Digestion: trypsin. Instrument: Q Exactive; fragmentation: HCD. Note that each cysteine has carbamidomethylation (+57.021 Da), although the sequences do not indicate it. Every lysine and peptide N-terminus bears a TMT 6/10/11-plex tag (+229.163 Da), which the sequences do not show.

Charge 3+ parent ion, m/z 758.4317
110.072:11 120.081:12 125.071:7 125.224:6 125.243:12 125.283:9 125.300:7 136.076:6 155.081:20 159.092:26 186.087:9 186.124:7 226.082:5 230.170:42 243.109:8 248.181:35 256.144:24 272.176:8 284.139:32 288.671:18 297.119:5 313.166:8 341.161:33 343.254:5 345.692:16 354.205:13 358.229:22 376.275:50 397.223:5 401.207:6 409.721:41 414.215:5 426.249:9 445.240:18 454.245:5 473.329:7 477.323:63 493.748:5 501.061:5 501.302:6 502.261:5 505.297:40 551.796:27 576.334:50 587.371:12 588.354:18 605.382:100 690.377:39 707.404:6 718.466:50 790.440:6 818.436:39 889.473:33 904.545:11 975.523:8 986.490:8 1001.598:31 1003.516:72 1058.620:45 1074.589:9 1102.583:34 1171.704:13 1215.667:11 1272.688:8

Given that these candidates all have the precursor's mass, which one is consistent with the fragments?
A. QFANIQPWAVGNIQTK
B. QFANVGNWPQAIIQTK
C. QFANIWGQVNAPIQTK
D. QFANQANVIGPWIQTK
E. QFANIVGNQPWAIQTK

Answer: D
The number of matched b and y ions is 8 for A, 8 for B, 8 for C, 19 for D and 8 for E.

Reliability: 99%
Fragment ions: 120.081 = immonium F, 155.081 = int(GP), 159.092 = immonium W, 186.087 = int(AN), 230.170 = tag ion, 243.109 = int(NQ), 256.144 = int(PW-CO), 284.139 = int(PW), 341.161 = int(GPW), 358.229 = b1, 376.275 = y1, 397.223 = int(PWI), 454.245 = int(IGPW), 477.323 = y2, 501.302 = y6^2, 505.297 = b2, 576.334 = b3, 587.371 = y3-H2O, 588.354 = y3-NH3, 605.382 = y3, 690.377 = b4, 718.466 = y4, 790.440 = a5, 818.436 = b5, 889.473 = b6, 904.545 = y5, 975.523 = a7, 986.490 = b7-NH3, 1001.598 = y6, 1003.516 = b7, 1058.620 = y7, 1074.589 = a8, 1102.583 = b8, 1171.704 = y8, 1215.667 = b9, 1272.688 = b10